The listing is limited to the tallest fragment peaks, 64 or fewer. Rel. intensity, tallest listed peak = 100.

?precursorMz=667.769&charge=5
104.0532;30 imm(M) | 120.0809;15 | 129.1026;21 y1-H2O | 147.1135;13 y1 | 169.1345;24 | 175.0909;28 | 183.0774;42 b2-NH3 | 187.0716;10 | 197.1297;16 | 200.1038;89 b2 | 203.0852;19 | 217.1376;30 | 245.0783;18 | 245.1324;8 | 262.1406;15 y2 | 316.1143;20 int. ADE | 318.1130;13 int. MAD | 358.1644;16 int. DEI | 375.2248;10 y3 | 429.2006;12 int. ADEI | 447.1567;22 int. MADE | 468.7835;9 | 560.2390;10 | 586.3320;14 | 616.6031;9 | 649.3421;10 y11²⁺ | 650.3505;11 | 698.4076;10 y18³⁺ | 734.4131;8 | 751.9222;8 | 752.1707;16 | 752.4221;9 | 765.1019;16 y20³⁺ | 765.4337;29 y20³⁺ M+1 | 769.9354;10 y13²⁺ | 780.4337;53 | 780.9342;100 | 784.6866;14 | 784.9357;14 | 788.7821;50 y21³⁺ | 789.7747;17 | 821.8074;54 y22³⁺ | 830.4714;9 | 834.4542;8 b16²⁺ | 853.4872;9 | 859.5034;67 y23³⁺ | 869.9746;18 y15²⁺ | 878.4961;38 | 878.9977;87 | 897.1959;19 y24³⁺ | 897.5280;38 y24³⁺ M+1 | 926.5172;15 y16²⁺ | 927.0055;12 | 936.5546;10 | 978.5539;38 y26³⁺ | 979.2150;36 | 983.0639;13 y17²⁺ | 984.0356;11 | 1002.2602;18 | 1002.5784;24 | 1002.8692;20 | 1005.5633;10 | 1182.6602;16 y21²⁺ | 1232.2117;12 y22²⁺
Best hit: AQMADEIIVAAEKLLAEKLTANEHEKLIDK [99%]
Modifications: none
Molecular formula: C146H248N38O48S
Cleavages seen: 17 of 29
Organism: Nitratidesulfovibrio vulgaris
Order not fixed by the main ion series: A1-Q2, M3-A4, D5-E6, A11-E12, K18-L19, T20-L27

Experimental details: Species listed for the study: Nitratidesulfovibrio vulgaris str. Hildenborough and Methanococcus maripaludis S2. Proteolysis: trypsin. Mass spectrometer Orbitrap Exploris 480, fragmentation HCD.